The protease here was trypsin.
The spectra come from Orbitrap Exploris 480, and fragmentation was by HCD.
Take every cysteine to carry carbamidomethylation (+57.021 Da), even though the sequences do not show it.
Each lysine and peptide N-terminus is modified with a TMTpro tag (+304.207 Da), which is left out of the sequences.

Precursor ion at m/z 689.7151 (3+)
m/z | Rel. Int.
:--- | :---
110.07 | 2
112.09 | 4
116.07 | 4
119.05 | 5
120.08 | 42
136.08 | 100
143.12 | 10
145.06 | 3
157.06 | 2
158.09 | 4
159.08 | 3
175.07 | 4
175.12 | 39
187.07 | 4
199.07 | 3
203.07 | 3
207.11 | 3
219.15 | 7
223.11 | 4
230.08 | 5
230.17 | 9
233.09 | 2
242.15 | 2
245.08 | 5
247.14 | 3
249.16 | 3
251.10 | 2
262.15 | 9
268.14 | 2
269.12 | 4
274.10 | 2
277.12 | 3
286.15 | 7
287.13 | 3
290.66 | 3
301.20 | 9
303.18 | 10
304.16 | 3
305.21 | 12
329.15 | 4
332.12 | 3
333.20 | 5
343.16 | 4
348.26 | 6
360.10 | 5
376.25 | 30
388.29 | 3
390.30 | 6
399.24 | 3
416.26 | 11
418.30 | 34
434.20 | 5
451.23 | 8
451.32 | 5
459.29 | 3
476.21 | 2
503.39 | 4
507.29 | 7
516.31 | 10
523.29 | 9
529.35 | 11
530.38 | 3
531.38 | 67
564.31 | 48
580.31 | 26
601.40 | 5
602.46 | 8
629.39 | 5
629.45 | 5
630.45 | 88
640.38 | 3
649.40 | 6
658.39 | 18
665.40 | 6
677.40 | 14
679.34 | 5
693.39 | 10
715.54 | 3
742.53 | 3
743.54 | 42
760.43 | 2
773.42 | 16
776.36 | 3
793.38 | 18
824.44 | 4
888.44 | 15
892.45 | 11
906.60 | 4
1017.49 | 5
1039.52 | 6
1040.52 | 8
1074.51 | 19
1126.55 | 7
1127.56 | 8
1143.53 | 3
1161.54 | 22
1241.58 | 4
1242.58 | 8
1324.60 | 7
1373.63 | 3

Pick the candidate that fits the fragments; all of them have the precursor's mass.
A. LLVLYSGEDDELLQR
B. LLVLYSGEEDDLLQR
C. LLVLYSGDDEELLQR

A - LLVLYSGEDDELLQR.

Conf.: very high, 99%
Ion assignments: 136.08 is immonium Y; 630.45 is b3; 531.38 is b2; 743.54 is b4; 175.12 is y1; 418.30 is b1; 1161.54 is y10; 1074.51 is y9; 658.39 is y5; 773.42 is y6; 888.44 is y7; 305.21 is cleaved tag; 416.26 is y3; 529.35 is y4; 303.18 is y2; 602.46 is a3; 1324.60 is y11; 286.15 is y2-NH3; 390.30 is a1; 360.10 is EDD internal; 245.08 is ED internal; 1017.49 is y8; 187.07 is GE internal; 158.09 is y1-NH3; 503.39 is a2; 223.11 is YS-CO internal; 906.60 is b5; 112.09 is immonium R-NH3; 715.54 is a4; 145.06 is SG internal; 159.08 is GE-CO internal; 1143.53 is y10-H2O; 640.38 is y5-H2O; 399.24 is y3-NH3; 274.10 is SGE internal; 251.10 is YS internal; 233.09 is YS-H2O internal; 242.15 is LQ internal